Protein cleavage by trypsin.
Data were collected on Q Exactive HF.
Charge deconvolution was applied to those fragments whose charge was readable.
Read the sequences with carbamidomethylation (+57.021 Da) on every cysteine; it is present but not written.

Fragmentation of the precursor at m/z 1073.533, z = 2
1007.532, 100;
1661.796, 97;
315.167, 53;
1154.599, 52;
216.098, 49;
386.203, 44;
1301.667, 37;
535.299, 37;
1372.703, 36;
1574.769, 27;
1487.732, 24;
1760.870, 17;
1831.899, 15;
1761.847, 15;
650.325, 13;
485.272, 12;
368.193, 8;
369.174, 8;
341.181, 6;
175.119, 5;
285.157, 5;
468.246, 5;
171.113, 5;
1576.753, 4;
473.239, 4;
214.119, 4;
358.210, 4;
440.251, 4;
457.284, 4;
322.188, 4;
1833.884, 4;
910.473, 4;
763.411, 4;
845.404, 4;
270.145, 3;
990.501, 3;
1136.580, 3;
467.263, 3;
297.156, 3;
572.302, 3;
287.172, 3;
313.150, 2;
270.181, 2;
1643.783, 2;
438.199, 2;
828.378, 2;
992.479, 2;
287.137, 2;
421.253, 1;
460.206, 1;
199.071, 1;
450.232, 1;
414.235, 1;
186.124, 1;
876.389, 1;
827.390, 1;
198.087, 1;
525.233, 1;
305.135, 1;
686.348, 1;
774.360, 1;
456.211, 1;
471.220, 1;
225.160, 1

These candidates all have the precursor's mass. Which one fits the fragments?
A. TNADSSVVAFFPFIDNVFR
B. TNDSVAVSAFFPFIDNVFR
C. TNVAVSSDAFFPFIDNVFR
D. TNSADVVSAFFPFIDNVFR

C
Ion types: b and y; matched: 16 for A, 15 for B, 24 for C and 15 for D.

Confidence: 0.99
Ion assignments:
* 175.119 = y1
* 322.188 = y2
* 421.253 = y3
* 535.299 = y4
* 650.325 = y5
* 763.411 = y6
* 910.473 = y7
* 1007.532 = y8
* 1154.599 = y9
* 1301.667 = y10
* 1372.703 = y11
* 1487.732 = y12
* 1574.769 = y13
* 1661.796 = y14
* 1760.870 = y15
* 1831.899 = y16
* 216.098 = b2
* 315.167 = b3
* 386.203 = b4
* 485.272 = b5
* 572.302 = b6
* 774.360 = b8
* 845.404 = b9
* 992.479 = b10
* 990.501 = y8-NH3
* 1136.580 = y9-H2O
* 1643.783 = y14-H2O
* 198.087 = b2-H2O
* 199.071 = b2-NH3
* 297.156 = b3-H2O
* 368.193 = b4-H2O
* 369.174 = b4-NH3
* 467.263 = b5-H2O
* 468.246 = b5-NH3
* 827.390 = b9-H2O
* 828.378 = b9-NH3
* 287.172 = a3
* 358.210 = a4
* 171.113 = int. VA
* 186.124 = int. NV-CO
* 214.119 = int. NV
* 270.181 = int. VAV
* 285.157 = int. NVA
* 473.239 = int. PFID
* 686.348 = int. PFIDNV